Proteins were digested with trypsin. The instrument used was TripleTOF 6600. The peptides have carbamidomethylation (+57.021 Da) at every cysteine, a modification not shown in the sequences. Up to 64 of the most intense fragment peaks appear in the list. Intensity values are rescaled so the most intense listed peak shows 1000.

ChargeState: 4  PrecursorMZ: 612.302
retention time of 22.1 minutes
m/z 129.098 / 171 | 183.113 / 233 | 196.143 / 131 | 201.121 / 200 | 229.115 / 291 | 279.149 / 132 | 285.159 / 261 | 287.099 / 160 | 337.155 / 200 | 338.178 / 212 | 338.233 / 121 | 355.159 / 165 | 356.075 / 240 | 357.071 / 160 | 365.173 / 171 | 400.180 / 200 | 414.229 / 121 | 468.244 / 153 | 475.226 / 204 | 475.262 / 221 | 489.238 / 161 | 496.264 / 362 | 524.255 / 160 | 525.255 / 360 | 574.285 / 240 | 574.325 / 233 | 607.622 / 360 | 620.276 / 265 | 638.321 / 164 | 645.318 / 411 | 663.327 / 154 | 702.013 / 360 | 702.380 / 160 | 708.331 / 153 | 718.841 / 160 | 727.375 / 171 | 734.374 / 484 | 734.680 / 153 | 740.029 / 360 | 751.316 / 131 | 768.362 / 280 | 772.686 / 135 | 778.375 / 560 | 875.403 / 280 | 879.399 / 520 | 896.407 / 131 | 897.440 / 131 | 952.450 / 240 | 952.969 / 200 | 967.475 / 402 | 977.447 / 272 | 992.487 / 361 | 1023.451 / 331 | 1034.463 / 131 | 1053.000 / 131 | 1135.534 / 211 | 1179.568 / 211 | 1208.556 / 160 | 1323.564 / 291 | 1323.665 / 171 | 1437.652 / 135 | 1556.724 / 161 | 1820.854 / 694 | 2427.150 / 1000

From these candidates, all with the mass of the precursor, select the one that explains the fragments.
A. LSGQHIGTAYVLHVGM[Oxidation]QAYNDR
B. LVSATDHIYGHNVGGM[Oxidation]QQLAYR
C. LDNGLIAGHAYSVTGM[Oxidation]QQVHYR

The answer is C.

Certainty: 0.99
Ions assigned: a2+ (201.12), b2+ (229.12), y4-NH3++ (279.15), int(DNG) (287.10), y2+ (338.18), b4+ (400.18), y7++ (489.24), y16+++ (607.62), y17+++ (645.32), y19+++ (702.01), y5+ (702.38), y20+++ (740.03), y13++ (778.38), y15++ (875.40), y17++ (967.48), y7+ (977.45), y8+ (1034.46), y9+ (1135.53), y16+ (1820.85)